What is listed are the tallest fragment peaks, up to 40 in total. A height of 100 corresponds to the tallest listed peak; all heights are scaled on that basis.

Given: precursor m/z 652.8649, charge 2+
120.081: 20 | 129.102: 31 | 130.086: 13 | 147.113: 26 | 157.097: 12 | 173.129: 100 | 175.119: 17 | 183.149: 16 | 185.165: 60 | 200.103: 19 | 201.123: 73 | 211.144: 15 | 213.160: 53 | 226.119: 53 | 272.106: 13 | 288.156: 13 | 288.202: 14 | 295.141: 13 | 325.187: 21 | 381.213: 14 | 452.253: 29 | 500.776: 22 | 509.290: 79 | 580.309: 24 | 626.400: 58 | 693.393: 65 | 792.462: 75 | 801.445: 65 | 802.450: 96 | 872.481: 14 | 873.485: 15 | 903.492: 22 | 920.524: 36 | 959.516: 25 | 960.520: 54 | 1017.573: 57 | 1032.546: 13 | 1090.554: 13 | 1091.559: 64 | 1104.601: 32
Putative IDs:
1) SLSPQVLQASFK (0.99)
Precursor mass error: +1.3 ppm
Explained intensity: 65%
Precursor neutral mass: 1303.715 Da
Fragment assignments: Imm-F at 120.081, y1-18 at 129.102, y1-17 at 130.086, y1 at 147.113, a2 at 173.129, int VL-28 at 185.165, int QA at 200.103, b2 at 201.123, int VL at 213.160, int PQ at 226.119, b3 at 288.156, int PQV at 325.187, y3 at 381.213, y4 at 452.253, y9-17^2 at 500.776, y9^2 at 509.290, y5 at 580.309, y6 at 693.393, y7 at 792.462, y8-17 at 903.492, y8 at 920.524, y9 at 1017.573, y10 at 1104.601

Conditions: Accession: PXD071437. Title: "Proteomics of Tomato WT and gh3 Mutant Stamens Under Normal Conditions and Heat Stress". The sample is from Solanum lycopersicum. The sample: strain: Micro-Tom; material: stamens from 10 mm floral buds. The protease used was trypsin. Spectra were acquired on Q Exactive.